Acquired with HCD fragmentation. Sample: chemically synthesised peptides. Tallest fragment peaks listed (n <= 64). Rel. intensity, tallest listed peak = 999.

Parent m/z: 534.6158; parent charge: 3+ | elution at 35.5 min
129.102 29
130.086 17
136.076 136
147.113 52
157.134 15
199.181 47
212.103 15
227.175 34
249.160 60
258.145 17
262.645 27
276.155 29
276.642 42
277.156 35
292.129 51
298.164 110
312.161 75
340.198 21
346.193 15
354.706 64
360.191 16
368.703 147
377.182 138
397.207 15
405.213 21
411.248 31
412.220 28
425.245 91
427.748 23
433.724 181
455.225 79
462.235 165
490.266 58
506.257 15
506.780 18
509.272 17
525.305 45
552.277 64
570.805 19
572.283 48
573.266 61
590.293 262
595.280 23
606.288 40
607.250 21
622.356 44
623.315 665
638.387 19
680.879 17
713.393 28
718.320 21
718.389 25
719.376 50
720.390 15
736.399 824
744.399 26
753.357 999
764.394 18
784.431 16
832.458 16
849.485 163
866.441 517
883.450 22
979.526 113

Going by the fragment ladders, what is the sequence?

For precursor m/z 534.6158 and charge 3+: neutral mass 1600.826 Da.

With water plus a proton (19.018) as the starting point, the y ladder from the C-terminus reads:
y1 147.113: +128.095 = K
y2 276.155: +129.042 = E
y3 462.235: +186.080 = W
y4 590.293: +128.058 = Q
y5 753.357: +163.064 = Y
y6 866.441: +113.084 = L/I
y7 979.526: +113.085 = L/I
Gap between the last y ion and the whole peptide (MH+): 622.31 = a stretch of undetermined residues

b series, N-terminal residue first, counted from a proton (1.007):
b2 212.103: +211.096 = a gap that fits N + P (order open)
b3 340.198: +128.095 = K
b4 455.225: +115.027 = D
b5 552.277: +97.052 = P
b6 623.315: +71.038 = A
b7 736.399: +113.084 = L/I
b8 849.485: +113.086 = L/I

Together the steps give <211.096>KDPALLYQWEK, with each open stretch written as its mass. L stands for leucine or isoleucine, which have the same mass.

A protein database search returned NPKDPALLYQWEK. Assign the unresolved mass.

Gap 211.096 -> NP (211.096)
Its calculated mass is 1600.825 Da, and the precursor gives 1600.826.

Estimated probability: 0.99
Labelled peaks:
129.102	y1-18
130.086	y1-17
136.076	imm(Y)
147.113	y1
199.181	internal LL-28
212.103	b2
227.175	internal LL
249.160	internal LY-28
258.145	y2-18
276.155	y2
276.642	b5^2
277.156	internal LY
292.129	internal YQ
312.161	b6^2
340.198	b3
360.191	b7-17^2
368.703	b7^2
377.182	y5^2
397.207	internal DPAL
405.213	internal LYQ
412.220	internal KDPA
425.245	b8^2
433.724	y6^2
455.225	b4
462.235	y3
490.266	y7^2
506.780	b9^2
509.272	internal PKDPA
552.277	b5
570.805	b10^2
572.283	y4-18
573.266	y4-17
590.293	y4
606.288	b6-17
607.250	internal YQWE
622.356	internal PKDPAL
623.315	b6
718.389	b7-18
719.376	b7-17
736.399	b7
744.399	y12^2
753.357	y5
832.458	b8-17
849.485	b8
866.441	y6
979.526	y7